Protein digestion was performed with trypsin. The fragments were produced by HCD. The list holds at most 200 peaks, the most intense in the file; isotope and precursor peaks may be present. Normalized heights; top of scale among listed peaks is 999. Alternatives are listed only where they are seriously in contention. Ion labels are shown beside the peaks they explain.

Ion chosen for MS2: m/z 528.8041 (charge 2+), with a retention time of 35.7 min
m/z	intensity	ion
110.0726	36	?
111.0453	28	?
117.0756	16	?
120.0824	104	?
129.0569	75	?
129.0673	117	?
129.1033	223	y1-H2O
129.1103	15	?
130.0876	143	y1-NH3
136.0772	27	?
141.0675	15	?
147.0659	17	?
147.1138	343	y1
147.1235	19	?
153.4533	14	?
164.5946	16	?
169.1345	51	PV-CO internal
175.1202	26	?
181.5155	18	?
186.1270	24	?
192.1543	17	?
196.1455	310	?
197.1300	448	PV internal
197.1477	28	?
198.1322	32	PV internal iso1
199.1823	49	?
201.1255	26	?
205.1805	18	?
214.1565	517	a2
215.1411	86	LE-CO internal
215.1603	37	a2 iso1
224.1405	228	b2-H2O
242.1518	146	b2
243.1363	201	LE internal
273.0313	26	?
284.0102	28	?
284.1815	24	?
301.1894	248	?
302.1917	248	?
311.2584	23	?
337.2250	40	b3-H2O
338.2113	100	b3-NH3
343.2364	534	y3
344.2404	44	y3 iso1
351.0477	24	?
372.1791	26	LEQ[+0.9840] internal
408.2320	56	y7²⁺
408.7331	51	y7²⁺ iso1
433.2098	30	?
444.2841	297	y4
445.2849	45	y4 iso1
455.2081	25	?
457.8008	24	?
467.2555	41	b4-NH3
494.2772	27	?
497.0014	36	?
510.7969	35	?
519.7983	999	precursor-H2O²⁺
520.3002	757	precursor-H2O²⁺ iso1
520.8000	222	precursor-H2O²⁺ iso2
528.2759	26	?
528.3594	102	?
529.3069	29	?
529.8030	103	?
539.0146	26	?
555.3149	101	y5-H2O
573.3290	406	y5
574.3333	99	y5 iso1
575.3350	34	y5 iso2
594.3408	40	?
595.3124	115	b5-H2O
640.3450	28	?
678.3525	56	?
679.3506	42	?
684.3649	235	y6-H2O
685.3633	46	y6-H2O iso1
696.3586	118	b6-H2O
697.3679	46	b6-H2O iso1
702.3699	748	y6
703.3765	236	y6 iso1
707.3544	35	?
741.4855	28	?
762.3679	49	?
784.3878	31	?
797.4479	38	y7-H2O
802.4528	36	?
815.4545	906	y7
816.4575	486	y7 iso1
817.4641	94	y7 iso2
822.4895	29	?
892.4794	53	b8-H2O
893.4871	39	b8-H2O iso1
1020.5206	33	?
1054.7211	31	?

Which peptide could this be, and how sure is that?
QILEQ[+0.9840]TPVK (confidence 99%)

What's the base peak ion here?
The ion at m/z 519.7983 is precursor-H2O²⁺, corresponding to the whole peptide after loss of water.

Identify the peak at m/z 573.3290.
What appears at m/z 573.3290 is y5, namely the last 5 residues (QTPVK), charge 1+.

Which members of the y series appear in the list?
y1, y3, y4, y5, y6 and y7.

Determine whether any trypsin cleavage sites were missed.
There are none.